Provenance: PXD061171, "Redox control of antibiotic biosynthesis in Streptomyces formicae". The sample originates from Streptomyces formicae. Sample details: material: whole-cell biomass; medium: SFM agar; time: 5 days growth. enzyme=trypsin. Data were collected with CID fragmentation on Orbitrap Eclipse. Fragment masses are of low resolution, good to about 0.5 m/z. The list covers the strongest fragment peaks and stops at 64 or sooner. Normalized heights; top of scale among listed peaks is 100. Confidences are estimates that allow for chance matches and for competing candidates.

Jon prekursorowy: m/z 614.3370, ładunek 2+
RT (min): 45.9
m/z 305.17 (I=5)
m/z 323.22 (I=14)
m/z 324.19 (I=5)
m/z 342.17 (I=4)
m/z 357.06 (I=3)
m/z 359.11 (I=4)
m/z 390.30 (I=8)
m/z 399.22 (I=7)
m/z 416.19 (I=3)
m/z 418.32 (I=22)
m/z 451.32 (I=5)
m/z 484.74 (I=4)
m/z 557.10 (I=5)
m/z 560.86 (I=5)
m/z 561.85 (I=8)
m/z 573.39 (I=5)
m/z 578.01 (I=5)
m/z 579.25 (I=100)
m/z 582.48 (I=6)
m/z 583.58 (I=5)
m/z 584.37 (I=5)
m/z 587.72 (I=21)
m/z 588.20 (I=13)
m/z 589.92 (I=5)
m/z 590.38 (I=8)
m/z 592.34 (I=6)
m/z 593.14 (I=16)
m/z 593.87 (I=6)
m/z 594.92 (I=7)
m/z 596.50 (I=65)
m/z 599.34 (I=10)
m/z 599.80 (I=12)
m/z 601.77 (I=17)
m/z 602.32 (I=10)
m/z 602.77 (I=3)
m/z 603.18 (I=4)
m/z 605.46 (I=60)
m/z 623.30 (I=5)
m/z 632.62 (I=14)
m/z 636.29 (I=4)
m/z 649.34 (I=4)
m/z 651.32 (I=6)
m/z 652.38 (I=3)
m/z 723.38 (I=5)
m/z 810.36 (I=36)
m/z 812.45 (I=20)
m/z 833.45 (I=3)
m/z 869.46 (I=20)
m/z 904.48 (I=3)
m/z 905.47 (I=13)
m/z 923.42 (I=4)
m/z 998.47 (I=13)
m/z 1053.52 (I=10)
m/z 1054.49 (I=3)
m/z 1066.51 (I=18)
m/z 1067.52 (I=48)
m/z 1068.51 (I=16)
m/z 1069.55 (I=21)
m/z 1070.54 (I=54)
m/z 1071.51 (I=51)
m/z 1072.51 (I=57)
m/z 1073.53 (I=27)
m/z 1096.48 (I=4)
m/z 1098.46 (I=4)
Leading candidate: [+304.2071]-ISSGYGPSR
Confidence: 99%
Error: +1.2 ppm
Explained intensity: 33%
Bond coverage: 7 of 8
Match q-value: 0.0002
Protein match: Membrane protein (KY5_2402, A0A291Q6L2)
Residues the ladder does not order: P7-S8
Peak labels:
- y3-NH3, 342.17
- y3, 359.11
- a1, 390.30
- y4-NH3, 399.22
- y4, 416.19
- b1, 418.32
- y5, 579.25
- b3, 592.34
- p-H2O(2+), 605.46
- y6, 636.29
- b4, 649.34
- y7, 723.38
- y8, 810.36
- b5, 812.45
- b6, 869.46
- b8, 1053.52
- b8 M+1, 1054.49